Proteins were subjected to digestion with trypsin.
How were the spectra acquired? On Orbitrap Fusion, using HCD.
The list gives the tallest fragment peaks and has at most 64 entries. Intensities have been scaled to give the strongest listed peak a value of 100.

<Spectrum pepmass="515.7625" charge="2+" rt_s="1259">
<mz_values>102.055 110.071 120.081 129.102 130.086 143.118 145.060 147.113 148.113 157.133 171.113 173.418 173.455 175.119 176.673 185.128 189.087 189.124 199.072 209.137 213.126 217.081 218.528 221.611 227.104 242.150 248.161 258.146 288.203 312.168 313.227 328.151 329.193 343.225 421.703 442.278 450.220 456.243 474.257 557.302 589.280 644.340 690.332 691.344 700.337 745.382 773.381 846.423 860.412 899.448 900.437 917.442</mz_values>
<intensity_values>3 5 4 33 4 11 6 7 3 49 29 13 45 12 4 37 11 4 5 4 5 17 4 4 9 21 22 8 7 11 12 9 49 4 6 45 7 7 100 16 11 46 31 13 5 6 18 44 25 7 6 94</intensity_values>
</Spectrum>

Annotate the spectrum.
175.119 y1 +R, 329.193 y3 +PG, 442.278 y4 +I, 557.302 y5 +D, 644.340 y6 +S, 773.381 y7 +E, 860.412 y8 +S, 917.442 y9 +G, 171.113 b2 +IG, 258.146 b3 +S, 312.168 y3-NH3, 421.703 y8-H2O^2, 450.220 y9-H2O^2, 143.118 a2, 102.055 immonium E

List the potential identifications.
IGSESDIPGR, probability 0.99
Further peaks fit a co-eluting peptide: LAGVTDPETK (2+), giving 147.113 y1, 185.128 b2, 242.150 b3, 248.161 y2, 474.257 y4, 589.280 y5, 690.332 y6, 846.423 y8